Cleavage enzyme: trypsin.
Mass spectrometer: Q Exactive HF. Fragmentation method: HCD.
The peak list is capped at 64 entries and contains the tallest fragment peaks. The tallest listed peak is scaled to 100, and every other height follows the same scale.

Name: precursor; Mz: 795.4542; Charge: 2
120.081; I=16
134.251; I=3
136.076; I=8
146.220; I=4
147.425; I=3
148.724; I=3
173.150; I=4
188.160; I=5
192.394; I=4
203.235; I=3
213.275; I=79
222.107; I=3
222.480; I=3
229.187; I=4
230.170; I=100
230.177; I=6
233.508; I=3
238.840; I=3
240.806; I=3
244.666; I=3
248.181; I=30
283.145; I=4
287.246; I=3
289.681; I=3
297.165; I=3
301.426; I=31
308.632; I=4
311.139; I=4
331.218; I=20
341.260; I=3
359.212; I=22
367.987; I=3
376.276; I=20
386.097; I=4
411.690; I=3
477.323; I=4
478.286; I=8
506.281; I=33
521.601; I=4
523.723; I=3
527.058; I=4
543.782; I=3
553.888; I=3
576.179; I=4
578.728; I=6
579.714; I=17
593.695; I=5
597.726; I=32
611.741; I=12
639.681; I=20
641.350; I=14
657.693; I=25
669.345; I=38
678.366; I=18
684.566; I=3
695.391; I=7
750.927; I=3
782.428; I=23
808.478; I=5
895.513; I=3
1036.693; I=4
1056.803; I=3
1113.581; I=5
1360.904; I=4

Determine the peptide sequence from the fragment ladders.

Given a precursor m/z of 795.4542 and a charge of 2+, the neutral mass equals 1588.894 Da.

y-ion ladder, read starting at the C-terminus, from H2O plus a proton (19.018):
y1 376.276: +357.258 = K(+229.16)
y2 477.323: +101.047 = T
y? 695.391: +218.068 = a gap consistent with A + M(+15.99), or M + S
y? 808.478: +113.087 = L/I
Going from the last y ion to the whole peptide (MH+): 781.42 = a stretch of undetermined residues

From a start of one proton (1.007), the b ions read from the N-terminal end:
b1 359.212: +358.205 = E with the terminal +229.16
b2 506.281: +147.069 = F
b3 669.345: +163.064 = Y
b4 782.428: +113.083 = L/I
b5 895.513: +113.085 = L/I
b? 1113.581: +218.068 = a gap consistent with A + M(+15.99), or M + S
Spacing between the final b ion and MH+ minus water: 458.31 = a gap consistent with K(+229.16) + T

Reading, N- to C-terminus: (+229.16)-EFYLL[gap 218.068]TK(+229.16) (unresolved stretches are given as masses). Any L could be I.

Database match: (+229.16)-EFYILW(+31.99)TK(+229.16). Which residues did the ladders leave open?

W(+31.99) accounts for the 218.068 gap (calc. 218.069).
Peptide mass: 1588.891 Da (calculated).

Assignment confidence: 90%
Labelled peaks: 230.170 (cleaved tag) | 669.345 (b3) | 506.281 (b2) | 782.428 (b4) | 359.212 (b1) | 331.218 (a1) | 376.276 (y1) | 678.366 (y3-17) | 120.081 (Imm-F) | 641.350 (a3) | 136.076 (Imm-Y) | 478.286 (a2) | 695.391 (y3) | 1113.581 (b6) | 808.478 (y4) | 477.323 (y2) | 895.513 (b5)